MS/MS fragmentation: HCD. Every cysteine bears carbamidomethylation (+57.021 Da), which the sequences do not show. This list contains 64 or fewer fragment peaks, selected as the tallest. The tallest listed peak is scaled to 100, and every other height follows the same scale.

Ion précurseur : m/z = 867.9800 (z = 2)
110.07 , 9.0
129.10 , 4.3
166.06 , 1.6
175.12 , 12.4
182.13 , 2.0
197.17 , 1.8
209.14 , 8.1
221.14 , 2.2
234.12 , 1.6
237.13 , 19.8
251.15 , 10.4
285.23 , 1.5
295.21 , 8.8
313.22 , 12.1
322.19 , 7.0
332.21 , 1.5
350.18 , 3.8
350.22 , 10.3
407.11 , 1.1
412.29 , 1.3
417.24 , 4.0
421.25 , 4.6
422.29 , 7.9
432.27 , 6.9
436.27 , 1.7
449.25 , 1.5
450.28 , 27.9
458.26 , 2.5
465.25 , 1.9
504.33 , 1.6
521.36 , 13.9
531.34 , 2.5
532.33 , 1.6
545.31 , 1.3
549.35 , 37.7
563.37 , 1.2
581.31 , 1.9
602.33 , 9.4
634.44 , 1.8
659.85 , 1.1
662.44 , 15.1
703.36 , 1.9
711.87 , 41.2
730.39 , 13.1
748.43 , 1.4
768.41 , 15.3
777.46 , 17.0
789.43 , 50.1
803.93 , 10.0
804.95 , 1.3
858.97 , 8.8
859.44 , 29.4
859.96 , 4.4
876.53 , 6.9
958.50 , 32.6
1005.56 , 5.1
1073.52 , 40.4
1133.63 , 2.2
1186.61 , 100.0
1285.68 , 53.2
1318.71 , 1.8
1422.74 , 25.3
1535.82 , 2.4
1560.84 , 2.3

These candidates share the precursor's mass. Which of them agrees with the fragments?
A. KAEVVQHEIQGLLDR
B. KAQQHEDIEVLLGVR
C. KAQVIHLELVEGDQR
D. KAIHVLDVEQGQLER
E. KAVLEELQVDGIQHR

Pick D, KAIHVLDVEQGQLER. How many b and y ions match? 5 for A, 5 for B, 5 for C, 24 for D and 6 for E.

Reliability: 0.99
Fragment ions:
m/z 110.07: immonium H
m/z 175.12: y1
m/z 182.13: b2-H2O
m/z 209.14: int HV-CO
m/z 237.13: int HV
m/z 251.15: int IH
m/z 285.23: a3
m/z 295.21: b3-H2O
m/z 313.22: b3
m/z 322.19: int AIH
m/z 350.22: int IHV
m/z 417.24: y3
m/z 421.25: int AIHV
m/z 422.29: a4
m/z 432.27: b4-H2O
m/z 450.28: b4
m/z 465.25: int HVLD
m/z 521.36: a5
m/z 531.34: b5-H2O
m/z 545.31: y4
m/z 549.35: b5
m/z 602.33: y5
m/z 634.44: a6
m/z 662.44: b6
m/z 703.36: y12-NH3^2
m/z 711.87: y12^2
m/z 730.39: y6
m/z 768.41: y13^2
m/z 777.46: b7
m/z 803.93: y14^2
m/z 858.97: precursor-H2O^2
m/z 876.53: b8
m/z 958.50: y8
m/z 1005.56: b9
m/z 1073.52: y9
m/z 1133.63: b10
m/z 1186.61: y10
m/z 1285.68: y11
m/z 1318.71: b12
m/z 1422.74: y12
m/z 1535.82: y13
m/z 1560.84: b14